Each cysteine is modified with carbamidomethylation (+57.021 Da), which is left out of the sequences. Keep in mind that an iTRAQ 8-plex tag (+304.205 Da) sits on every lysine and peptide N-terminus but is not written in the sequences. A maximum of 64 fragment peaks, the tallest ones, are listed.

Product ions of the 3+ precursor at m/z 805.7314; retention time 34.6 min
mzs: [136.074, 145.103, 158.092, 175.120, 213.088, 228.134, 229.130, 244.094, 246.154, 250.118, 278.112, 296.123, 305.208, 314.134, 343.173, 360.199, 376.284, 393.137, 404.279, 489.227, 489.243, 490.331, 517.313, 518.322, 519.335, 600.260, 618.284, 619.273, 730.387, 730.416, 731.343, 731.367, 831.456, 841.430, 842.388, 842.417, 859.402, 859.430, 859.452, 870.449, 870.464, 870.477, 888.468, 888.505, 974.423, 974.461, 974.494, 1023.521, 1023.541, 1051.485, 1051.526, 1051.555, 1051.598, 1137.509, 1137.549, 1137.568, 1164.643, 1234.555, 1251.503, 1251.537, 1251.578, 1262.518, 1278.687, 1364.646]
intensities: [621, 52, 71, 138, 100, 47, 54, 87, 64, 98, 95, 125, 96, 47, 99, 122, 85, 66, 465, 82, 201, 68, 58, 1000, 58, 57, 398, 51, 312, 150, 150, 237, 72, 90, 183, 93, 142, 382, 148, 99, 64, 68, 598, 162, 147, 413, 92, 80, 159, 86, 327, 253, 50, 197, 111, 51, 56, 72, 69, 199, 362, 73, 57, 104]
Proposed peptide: VNPDTGYINYDQLEENAR
Confidence: 0.99
Calculated monoisotopic mass: 2414.1657 Da; Mass error: +2.8 ppm; Matched intensity: 72%; Bond coverage: 16 of 17; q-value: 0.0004; Stretches of unproven order: P3-D4
Fragment assignments: imm Y at 136.074; y1-NH3+ at 158.092; y1+ at 175.120; PD internal at 213.088; IN internal at 228.134; y2-NH3+ at 229.130; DQ internal at 244.094; y2+ at 246.154; NY-CO internal at 250.118; NY internal at 278.112; PDT-H2O internal at 296.123; PDT internal at 314.134; y3-NH3+ at 343.173; y3+ at 360.199; a1+ at 376.284; b1+ at 404.279; y4+ at 489.243; a2+ at 490.331; b2+ at 518.322; y5+ at 618.284; b4+ at 730.416; y6+ at 731.367; b5+ at 831.456; y7-H2O+ at 841.430; y7-NH3+ at 842.388; y7+ at 859.430; b6-H2O+ at 870.464; b6+ at 888.468; y8+ at 974.461; a7+ at 1023.541; b7+ at 1051.526; y9+ at 1137.509; b8+ at 1164.643; y10-NH3+ at 1234.555; y10+ at 1251.578; b9+ at 1278.687; y11+ at 1364.646

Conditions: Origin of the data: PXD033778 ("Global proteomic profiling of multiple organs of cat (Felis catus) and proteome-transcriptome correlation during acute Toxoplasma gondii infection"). The sample originates from Felis catus. Sample conditions: time: 7 days post-infection. The peptides come from proteins digested with trypsin. MS used: TripleTOF 5600.